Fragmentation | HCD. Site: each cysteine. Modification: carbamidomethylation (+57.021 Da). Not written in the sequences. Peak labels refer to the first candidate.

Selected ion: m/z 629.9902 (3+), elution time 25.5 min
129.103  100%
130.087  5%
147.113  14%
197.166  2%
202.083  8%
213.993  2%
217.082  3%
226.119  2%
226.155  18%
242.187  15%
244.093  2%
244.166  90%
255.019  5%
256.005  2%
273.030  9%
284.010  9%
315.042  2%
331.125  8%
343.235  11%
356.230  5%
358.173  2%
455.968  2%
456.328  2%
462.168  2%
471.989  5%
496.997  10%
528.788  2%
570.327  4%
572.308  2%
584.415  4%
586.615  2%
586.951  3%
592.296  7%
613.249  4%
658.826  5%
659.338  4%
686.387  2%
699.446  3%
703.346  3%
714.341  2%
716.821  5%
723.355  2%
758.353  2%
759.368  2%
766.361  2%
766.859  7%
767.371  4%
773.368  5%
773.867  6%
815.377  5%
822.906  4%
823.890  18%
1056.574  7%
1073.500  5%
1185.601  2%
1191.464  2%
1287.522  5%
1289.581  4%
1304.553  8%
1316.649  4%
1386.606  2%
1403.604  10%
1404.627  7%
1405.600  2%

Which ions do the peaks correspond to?
147.113 y1, 244.166 y2, 343.235 y3, 584.415 y5, 699.446 y6, 1056.574 y9, 528.788 y9++, 1185.601 y10, 1316.649 y11, 658.826 y11++, 723.355 y12++, 766.859 y13++, 823.890 y14++, 592.296 y15+++, 242.187 b2, 356.230 b3, 572.308 b5, 703.346 b6, 1304.553 b11, 716.821 b12++, 773.368 b13++, 822.906 b14++, 129.103 y1-H2O, 130.087 y1-NH3, 226.155 y2-H2O, 714.341 y12-H2O++, 758.353 y13-NH3++, 1287.522 b11-NH3, 202.083 int NS, 217.082 int SE, 244.093 int EN, 331.125 int NSE, 358.173 int NDK, 462.168 int NSEM, 773.867 b13++ iso1

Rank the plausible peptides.
LKNSEMENENDKIVPK
Reliability: almost certain